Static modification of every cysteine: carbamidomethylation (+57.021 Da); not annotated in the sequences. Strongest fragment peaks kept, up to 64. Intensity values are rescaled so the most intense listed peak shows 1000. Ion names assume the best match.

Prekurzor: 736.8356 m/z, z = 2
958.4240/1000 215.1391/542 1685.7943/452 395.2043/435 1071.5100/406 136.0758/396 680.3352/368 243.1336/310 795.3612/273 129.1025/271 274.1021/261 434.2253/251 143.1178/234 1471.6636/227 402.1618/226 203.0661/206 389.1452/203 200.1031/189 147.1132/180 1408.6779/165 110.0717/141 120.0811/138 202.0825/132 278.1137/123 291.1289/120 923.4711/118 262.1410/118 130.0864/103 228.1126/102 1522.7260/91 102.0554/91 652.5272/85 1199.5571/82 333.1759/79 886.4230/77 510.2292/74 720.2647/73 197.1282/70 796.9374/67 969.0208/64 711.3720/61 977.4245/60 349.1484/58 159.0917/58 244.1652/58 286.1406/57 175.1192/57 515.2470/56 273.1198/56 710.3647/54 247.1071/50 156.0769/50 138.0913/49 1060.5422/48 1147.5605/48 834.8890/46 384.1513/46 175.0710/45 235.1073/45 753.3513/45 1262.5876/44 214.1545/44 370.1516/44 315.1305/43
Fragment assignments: no ion series assigned
Proposed peptide: none found
Observed mass: 1471.657 Da

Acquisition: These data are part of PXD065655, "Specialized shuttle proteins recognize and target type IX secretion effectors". Sample species: Flavobacterium johnsoniae. The study asks which PorP/SprF-like shuttle proteins recognize Type B C-terminal domains (CTDs) of type IX secretion substrates in Flavobacterium johnsoniae. Strains producing sfGFP fused to various CTDs, or periplasmic sfGFP as a control, were cross-linked and anti-GFP pull-downs were analysed by label-free quantitative proteomics, with three biological replicates each injected three times. Experimental condition: strain: CJ1827 (streptomycin-resistant derivative of ATCC 17061); material: cell lysate; medium: Casitone Yeast Extract (CYE); extract: anti-GFP co-immunoprecipitation after DSSO cross-linking. Digestion enzyme: trypsin. Analysis was carried out on Q Exactive Plus. These are deconvoluted peaks, so an ion of higher charge, the precursor included, can appear at its 1+ m/z.